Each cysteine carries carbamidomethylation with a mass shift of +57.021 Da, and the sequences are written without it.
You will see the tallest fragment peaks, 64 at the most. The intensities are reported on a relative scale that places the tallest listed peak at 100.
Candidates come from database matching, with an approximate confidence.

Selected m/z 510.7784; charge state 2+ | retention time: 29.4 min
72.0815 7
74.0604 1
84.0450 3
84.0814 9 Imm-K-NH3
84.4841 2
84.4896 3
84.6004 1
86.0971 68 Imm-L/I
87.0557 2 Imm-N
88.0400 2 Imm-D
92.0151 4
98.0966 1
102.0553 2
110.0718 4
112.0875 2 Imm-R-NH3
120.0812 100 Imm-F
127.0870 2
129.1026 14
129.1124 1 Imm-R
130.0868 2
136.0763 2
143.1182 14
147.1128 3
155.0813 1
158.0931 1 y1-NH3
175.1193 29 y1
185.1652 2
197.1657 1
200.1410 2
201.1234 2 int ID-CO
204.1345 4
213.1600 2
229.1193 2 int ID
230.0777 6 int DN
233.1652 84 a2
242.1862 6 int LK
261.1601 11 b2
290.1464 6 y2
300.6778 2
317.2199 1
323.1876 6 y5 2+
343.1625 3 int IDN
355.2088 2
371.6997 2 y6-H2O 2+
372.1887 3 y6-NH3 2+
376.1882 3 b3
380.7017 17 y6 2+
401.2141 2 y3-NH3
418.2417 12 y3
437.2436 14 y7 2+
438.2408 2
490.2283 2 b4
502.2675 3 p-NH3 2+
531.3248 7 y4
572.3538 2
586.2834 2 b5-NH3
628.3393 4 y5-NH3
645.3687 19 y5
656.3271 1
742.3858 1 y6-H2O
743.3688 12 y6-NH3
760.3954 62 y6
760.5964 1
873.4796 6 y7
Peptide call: FIDNLKDR
Confidence: high, 99%
Mods: none; Molecular formula: C45H73N13O14; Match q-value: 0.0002; Measured neutral mass: 1019.542 Da

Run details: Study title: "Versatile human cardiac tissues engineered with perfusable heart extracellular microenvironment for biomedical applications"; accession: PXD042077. The sample is from Sus scrofa domesticus. Conditions of this sample: material: decellularized heart extracellular matrix hydrogel. Proteins were digested with trypsin. The instrument in this experiment was Q Exactive HF; ions were fragmented by HCD.